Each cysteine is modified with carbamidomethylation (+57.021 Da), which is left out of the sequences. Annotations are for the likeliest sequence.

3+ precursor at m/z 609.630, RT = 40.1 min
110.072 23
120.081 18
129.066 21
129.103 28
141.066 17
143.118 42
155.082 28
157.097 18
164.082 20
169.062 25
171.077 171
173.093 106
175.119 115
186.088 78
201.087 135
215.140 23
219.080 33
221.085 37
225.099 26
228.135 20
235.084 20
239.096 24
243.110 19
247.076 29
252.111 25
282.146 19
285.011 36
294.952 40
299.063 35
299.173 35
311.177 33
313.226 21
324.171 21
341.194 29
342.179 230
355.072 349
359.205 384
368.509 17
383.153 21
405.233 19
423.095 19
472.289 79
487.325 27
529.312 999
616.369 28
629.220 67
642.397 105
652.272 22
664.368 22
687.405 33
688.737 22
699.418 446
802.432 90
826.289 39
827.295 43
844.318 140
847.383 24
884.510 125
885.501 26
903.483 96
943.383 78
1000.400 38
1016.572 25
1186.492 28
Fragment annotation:
mz,ion
110.072,immonium H
129.103,int(VG-CO)
157.097,int(VG)
175.119,y1
186.088,int(GQ)
219.080,a2
225.099,int(HS)
228.135,y4-NH3²⁺
243.110,int(GQG)
247.076,b2
252.111,int(NH)
299.173,int(QGI)
341.194,y3-H2O
342.179,y3-NH3
359.205,y3
383.153,int(MNH)
405.233,y8-H2O²⁺
472.289,y4
529.312,y5
629.220,b5
642.397,y6
699.418,y7
827.295,b7-NH3
844.318,b7
884.510,y9
943.383,b8
1000.400,b9
Top hit: N[+0.9840]MMNHSQVGQGIGIPSR - very high
Monoisotopic mass: 1825.8563 Da
Explained intensity: 65%
From protein: CCR4-NOT transcription complex subunit 2 (CNOT2, Q9NZN8)
Location: 138-154
Organism: Homo sapiens
Order not shown by the fragments: N1-M2, M3-H5, S6-Q7, P15-S16

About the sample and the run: Origin (species): Homo sapiens. The digest was prepared with trypsin. Ion dissociation was performed by HCD.